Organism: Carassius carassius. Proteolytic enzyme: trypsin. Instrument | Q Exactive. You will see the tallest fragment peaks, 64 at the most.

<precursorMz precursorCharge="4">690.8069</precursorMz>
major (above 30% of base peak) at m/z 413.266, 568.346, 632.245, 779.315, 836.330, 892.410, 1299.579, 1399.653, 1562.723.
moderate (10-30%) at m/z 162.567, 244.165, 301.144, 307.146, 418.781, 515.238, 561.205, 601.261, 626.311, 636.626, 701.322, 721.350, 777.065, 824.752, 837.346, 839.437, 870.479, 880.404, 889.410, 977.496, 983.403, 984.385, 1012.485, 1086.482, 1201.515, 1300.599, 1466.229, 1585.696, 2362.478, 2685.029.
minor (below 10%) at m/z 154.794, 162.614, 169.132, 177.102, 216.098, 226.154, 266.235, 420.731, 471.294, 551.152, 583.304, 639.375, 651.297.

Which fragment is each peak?
307.146: y2, 892.410: y7, 515.238: y8++, 1086.482: y9, 1201.515: y10, 601.261: y10++, 1300.599: y11, 1399.653: y12, 1562.723: y13, 889.410: y15++, 561.205: b4, 632.245: b5, 779.315: b6, 836.330: b7, 983.403: b8, 880.404: y15-H2O++, 216.098: internal-NT

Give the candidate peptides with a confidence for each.
1. DRC[+57.0215]EAFGFNTYVVDGHDVEELC[+57.0215]K	0.99

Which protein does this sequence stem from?
Transketolase (LOC113094719, A0A6P6P4Q0, Carassius auratus), residues 203 to 225; number of other genes with the same peptide: 1.

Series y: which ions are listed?
y2, y7, y8, y9, y10, y11, y12, y13 and y15.